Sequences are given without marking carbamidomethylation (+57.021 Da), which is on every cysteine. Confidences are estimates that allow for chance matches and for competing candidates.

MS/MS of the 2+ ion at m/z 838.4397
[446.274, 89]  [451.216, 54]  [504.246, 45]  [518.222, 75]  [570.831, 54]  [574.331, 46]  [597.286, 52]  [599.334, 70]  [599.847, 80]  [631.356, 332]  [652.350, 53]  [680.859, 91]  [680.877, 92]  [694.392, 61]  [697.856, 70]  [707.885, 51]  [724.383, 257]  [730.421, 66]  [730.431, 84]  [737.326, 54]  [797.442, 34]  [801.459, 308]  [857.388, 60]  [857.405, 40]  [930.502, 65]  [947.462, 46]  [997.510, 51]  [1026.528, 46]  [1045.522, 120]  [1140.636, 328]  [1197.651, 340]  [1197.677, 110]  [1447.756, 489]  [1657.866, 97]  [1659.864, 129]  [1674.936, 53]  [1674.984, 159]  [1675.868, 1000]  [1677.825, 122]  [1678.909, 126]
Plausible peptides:
1) EVSYGPLEAVGQALSR | 0.99
Modified residues: none | Molecular formula: C73H118N20O25 | Mass error: +4.3 ppm | Matched intensity: 68% | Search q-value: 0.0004 | Neutral mass: 1674.865 Da
Peak labels: 446.274: y4, 574.331: y5, 631.356: y6, 730.421: y7, 801.459: y8, 930.502: y9, 1140.636: y11, 1197.651: y12, 599.334: y12 2+, 680.859: y13 2+, 1447.756: y14, 724.383: y14 2+, 1045.522: b10, 518.222: b5-H2O, 857.405: b8-H2O, 1675.868: prec

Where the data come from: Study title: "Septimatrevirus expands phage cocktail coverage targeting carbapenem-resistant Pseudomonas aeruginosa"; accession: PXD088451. Peptides were generated by digestion with trypsin. Which instrument? timsTOF HT.